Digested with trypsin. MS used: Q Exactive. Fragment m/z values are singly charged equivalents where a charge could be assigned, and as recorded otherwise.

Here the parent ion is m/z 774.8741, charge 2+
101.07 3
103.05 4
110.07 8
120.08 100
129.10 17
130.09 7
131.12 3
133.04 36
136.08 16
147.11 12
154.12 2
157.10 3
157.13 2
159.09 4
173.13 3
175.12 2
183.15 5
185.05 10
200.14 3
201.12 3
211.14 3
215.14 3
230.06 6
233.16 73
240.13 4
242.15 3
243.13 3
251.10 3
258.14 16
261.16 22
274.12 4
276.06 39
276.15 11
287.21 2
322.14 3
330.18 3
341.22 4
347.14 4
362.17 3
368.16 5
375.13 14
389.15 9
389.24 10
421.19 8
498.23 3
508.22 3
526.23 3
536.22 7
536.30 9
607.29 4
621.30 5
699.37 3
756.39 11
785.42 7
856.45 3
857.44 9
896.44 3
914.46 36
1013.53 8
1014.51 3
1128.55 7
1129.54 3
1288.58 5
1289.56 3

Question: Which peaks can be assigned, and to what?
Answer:
- immonium F, 120.08
- a2, 233.16
- internal C[Carbamidomethyl]D, 276.06
- y8, 914.46
- immonium C(cam), 133.04
- b2, 261.16
- y1-H2O, 129.10
- immonium Y, 136.08
- y2-H2O, 258.14
- internal C[Carbamidomethyl]DV, 375.13
- y1, 147.11
- y6, 756.39
- y2, 276.15
- y3, 389.24
- y4, 536.30
- y7, 857.44
- internal LC[Carbamidomethyl]D, 389.15
- y9, 1013.53
- b3, 421.19
- y1-NH3, 130.09
- y10, 1128.55
- b4, 536.22
- internal GYF, 368.16
- y11, 1288.58
- internal LC[Carbamidomethyl], 274.12
- internal TGY, 322.14
- y5, 699.37
- internal IE-CO, 215.14
- internal VG, 157.10
- internal IE, 243.13
- y8-H2O, 896.44
- a4, 508.22

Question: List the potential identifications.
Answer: FLC[Carbamidomethyl]DVGTGYFIEK [0.99]